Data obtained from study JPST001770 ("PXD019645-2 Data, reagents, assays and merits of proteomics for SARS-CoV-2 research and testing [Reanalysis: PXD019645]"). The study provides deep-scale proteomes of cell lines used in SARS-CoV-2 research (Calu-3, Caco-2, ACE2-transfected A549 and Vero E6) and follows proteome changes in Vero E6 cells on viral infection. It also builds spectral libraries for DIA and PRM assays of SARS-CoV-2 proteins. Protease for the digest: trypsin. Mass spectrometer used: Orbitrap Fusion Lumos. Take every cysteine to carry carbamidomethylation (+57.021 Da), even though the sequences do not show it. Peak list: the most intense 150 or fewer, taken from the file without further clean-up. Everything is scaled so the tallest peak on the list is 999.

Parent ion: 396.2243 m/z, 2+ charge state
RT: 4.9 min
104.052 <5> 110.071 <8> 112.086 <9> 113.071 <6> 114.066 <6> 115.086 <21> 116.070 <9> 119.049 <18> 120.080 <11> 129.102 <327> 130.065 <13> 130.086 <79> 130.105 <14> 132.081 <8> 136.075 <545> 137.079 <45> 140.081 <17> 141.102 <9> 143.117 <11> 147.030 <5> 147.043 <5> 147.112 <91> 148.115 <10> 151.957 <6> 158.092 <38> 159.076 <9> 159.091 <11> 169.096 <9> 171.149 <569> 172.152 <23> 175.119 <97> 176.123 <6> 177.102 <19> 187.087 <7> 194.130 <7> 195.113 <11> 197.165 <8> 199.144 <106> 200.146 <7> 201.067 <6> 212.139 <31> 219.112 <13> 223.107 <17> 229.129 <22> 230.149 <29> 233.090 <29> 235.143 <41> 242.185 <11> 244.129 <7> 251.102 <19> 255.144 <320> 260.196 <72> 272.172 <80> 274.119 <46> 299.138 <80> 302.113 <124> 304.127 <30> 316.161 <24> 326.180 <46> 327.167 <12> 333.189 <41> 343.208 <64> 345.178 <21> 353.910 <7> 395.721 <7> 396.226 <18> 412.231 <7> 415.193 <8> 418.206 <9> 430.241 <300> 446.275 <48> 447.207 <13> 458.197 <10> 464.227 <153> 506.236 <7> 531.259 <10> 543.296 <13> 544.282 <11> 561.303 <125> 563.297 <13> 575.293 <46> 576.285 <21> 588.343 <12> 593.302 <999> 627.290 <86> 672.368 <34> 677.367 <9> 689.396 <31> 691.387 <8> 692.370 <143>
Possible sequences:
1. VVYSAPR (99%)
Backbone bonds with an ion: 6 of 6
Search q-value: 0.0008
Neutral mass: 790.434 Da
Assignments: {"112.086": "imm R-NH3", "136.075": "imm Y", "137.079": "imm Y iso1", "141.102": "int. AP-CO", "158.092": "y1-NH3", "159.076": "int. SA", "169.096": "int. AP", "171.149": "a2", "172.152": "a2 iso1", "175.119": "y1", "176.123": "y1 iso1", "199.144": "b2", "200.146": "b2 iso1", "223.107": "int. YS-CO", "233.090": "int. YS-H2O", "251.102": "int. YS", "255.144": "y2-NH3", "272.172": "y2", "326.180": "y3-NH3", "343.208": "y3", "396.226": "parent++", "412.231": "y4-H2O", "430.241": "y4", "575.293": "y5-H2O", "593.302": "y5", "692.370": "y6"}